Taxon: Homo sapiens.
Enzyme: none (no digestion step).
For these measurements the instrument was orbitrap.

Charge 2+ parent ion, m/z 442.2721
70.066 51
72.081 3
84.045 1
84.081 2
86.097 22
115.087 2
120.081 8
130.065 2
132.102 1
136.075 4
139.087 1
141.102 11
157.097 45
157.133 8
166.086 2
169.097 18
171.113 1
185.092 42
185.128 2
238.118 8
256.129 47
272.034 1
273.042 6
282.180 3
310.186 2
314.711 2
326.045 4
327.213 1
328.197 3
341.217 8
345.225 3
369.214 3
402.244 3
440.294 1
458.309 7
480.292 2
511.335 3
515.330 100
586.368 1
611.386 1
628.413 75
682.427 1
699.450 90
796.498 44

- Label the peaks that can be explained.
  [(515.330, "y5"), (699.450, "y7"), (628.413, "y6"), (70.066, "imm. P"), (256.129, "b3"), (157.097, "a2"), (796.498, "y8"), (185.092, "b2"), (86.097, "imm. L/I"), (169.097, "internal PA"), (141.102, "internal PA-28"), (157.133, "internal AL-28"), (238.118, "b3-18"), (341.217, "a4"), (458.309, "y4"), (345.225, "y3"), (282.180, "internal PAL"), (369.214, "b4"), (328.197, "y3-17"), (185.128, "internal AL"), (314.711, "y6^2"), (132.102, "y1"), (171.113, "y2-18"), (327.213, "y3-18"), (682.427, "y7-17"), (611.386, "y6-17")]

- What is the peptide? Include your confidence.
  SPALGLRGL
Conf.: 0.99
Could also be: none

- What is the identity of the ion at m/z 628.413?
  You are looking at y6 at m/z 628.413, which corresponds to the last 6 residues (LGLRGL), charge 1+.

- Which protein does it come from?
  Ras GTPase-activating-like protein IQGAP1 (IQGAP1, P46940), residues 330 to 338.